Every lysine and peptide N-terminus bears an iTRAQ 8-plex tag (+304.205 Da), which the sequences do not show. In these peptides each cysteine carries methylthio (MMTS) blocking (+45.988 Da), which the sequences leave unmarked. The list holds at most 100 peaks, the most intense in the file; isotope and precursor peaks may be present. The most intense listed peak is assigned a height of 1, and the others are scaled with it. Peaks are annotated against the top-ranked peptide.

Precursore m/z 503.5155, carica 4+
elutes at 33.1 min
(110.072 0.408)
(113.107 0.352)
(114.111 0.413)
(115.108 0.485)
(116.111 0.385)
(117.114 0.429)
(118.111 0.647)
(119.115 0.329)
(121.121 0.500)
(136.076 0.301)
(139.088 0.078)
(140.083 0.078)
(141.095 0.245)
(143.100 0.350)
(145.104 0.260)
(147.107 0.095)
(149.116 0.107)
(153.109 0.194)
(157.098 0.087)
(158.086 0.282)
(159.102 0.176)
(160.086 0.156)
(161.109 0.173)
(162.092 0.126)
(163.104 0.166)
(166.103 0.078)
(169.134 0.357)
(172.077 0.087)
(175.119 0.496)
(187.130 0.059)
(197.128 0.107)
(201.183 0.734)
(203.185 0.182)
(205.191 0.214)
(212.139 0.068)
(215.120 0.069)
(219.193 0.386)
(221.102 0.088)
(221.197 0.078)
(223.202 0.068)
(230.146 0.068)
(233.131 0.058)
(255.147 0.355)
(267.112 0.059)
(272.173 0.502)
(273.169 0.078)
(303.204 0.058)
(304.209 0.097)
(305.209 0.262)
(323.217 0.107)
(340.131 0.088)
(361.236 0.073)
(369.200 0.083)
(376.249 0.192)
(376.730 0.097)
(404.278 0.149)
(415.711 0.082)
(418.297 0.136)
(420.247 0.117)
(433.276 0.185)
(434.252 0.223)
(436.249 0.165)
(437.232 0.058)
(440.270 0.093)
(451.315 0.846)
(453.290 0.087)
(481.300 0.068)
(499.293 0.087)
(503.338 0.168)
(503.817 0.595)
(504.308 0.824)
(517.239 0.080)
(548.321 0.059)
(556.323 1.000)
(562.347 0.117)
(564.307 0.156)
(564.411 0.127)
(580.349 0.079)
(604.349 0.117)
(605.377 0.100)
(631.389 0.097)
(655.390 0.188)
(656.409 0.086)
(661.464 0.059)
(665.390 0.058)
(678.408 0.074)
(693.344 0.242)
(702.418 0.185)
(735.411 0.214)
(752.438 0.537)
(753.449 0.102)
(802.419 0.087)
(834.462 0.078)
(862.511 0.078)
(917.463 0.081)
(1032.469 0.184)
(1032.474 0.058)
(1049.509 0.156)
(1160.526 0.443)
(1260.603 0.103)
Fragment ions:
175.12,y1 +R
272.17,y2 +P
499.29,y4 +NI
556.32,y5 +G
655.39,y6 +V
752.44,y7 +P
376.73,y7++
436.25,b1 +M
564.31,b2 +Q
693.34,b3 +E
415.71,b4++ +H
917.46,b5 +S
1032.47,b6 +D
1160.53,b7 +Q
255.15,y2-NH3
735.41,y7-NH3
110.07,imm. H
113.11,reporter ion
114.11,reporter ion
115.11,reporter ion
116.11,reporter ion
117.11,reporter ion
118.11,reporter ion
119.12,reporter ion
121.12,reporter ion
Best hit: MQEHSDQVPVGNIPR
Confidence: firm
PTMs: only the fixed ones; Theoretical neutral mass: 2010.0260 Da; Intensity explained: 41%; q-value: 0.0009; Protein match: DNA replication licensing factor MCM7 (MCM7, P33993); Species: Homo sapiens; Order not fixed by the main ion series: N12-I13

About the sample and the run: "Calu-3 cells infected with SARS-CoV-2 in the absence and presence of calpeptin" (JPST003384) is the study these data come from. This sample is of Homo sapiens origin. Conditions of this sample: strain: Calu-3; material: cells. Peptides were generated by digestion with trypsin. Measurements were performed with TripleTOF 5600 as the instrument.